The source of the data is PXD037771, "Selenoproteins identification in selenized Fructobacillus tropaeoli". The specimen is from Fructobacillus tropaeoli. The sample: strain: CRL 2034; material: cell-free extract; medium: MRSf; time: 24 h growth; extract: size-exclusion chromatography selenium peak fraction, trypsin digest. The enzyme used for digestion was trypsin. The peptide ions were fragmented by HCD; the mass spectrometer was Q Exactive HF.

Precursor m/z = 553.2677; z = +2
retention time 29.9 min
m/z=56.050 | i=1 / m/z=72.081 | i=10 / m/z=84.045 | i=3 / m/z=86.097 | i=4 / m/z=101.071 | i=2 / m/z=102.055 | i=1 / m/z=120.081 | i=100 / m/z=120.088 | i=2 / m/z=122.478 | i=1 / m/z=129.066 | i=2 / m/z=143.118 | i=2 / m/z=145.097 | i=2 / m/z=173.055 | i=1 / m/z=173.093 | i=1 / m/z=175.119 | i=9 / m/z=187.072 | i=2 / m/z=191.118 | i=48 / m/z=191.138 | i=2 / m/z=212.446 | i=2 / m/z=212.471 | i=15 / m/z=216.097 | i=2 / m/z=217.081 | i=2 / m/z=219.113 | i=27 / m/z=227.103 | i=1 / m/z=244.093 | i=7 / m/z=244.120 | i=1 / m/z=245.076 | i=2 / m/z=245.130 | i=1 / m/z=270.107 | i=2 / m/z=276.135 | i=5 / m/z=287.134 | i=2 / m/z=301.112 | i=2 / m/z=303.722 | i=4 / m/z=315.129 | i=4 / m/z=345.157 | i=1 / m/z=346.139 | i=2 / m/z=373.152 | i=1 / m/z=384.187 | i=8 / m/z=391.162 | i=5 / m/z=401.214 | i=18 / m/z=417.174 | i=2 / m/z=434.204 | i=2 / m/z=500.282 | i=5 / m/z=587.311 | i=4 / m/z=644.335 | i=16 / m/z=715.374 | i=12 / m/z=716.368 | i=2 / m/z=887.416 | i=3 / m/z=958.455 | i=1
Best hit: FAGDAGSVPER
Assignment confidence: 99%
Competing matches: nothing close
Mods: none; Molecular formula: C47H72N14O17; Monoisotopic mass: 1104.5200 Da; Precursor mass error: +0.8 ppm; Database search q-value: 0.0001; Stretches of unproven order: P9-E10
Matched peaks:
- 120.081: Imm-F
- 191.118: a2+
- 219.113: b2+
- 401.214: y3+
- 644.335: y6+
- 715.374: y7+
- 72.081: Imm-V
- 175.119: y1+
- 384.187: y3-NH3+
- 244.093: int AGD
- 276.135: b3+
- 500.282: y4+
- 391.162: b4+
- 587.311: y5+
- 315.129: int AGDA
- 84.045: Imm-E-H2O
- 887.416: y9+
- 287.134: y2-NH3+
- 129.066: int AG
- 101.071: int AG-CO
- 301.112: int GDAG
- 216.097: int AGS
- 187.072: int DA
- 173.055: int GD
- 227.103: int PE
- 958.455: y10+
- 102.055: Imm-E
- 373.152: b4-H2O+